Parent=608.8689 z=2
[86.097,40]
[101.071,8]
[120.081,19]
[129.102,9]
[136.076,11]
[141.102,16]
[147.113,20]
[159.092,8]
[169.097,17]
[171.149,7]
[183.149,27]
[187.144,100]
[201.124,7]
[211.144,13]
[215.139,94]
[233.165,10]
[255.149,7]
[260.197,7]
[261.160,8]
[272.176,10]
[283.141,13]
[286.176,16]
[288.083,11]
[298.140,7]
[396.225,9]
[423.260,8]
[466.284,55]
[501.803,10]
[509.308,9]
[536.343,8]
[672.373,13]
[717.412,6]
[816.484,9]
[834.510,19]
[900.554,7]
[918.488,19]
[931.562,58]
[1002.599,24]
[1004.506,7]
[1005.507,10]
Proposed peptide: TLAPGQLLYLK
Reliability: very strong
Elemental formula: C58H97N13O15; Explained intensity: 75%; Bonds covered: 7 of 10; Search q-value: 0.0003; Residues whose order the peaks leave open: T1-L2, G5-L7
Ions assigned:
187.144	a_2
215.139	b_2
931.562	y_8
466.284	y_8(2+)
86.097	immonium L/I
1002.599	y_9
147.113	y_1
834.510	y_7
169.097	AP internal
141.102	AP-28 internal
286.176	b_3
672.373	PGQLLY internal
283.141	PGQ internal
136.076	immonium Y
501.803	y_9(2+)
509.308	PGQLL internal
396.225	PGQL internal
129.102	y_1-18
423.260	y_3
101.071	immonium Q
536.343	y_4
260.197	y_2

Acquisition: Taxonomy: Synechocystis sp. PCC 6803 substr. GT-I. Sample details: strain: PCC 6803 substrain GT-I; material: cells; medium: BG-11; setting: turbidostat photobioreactor, artificial day-night light regime, 7% CO2. Protease: trypsin. The fragmentation method was HCD, and the measurements were made on Q Exactive HF.